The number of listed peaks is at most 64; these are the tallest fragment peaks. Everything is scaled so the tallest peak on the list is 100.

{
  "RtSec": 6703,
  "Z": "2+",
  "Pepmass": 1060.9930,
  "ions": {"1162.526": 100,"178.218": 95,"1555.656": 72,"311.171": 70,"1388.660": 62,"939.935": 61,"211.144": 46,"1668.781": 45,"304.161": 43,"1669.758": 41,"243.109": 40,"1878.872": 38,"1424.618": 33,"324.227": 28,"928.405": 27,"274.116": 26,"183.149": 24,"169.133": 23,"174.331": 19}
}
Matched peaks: 304.161 y2, 928.405 y7, 1162.526 y9, 1424.618 y11, 1555.656 y12, 1878.872 y15, 939.935 y15^2, 243.109 b3, 183.149 internal PI-CO, 211.144 internal PI, 324.227 internal PII
Likeliest peptide: NGAPIIMS(fo)FPHFYQADER
Match confidence: 40%
Alternatives: nothing close
Precursor neutral mass: 2119.971 Da

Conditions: organism=Homo sapiens. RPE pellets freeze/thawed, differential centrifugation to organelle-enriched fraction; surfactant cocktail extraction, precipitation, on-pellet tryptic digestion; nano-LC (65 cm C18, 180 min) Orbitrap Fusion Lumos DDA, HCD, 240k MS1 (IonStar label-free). Sample conditions: material: retinal pigment epithelium, organelle-enriched fraction; clinical group: early AMD (Minnesota Grading System stage 2). Proteins were cut into peptides with trypsin. MS/MS acquired on Orbitrap Fusion Lumos.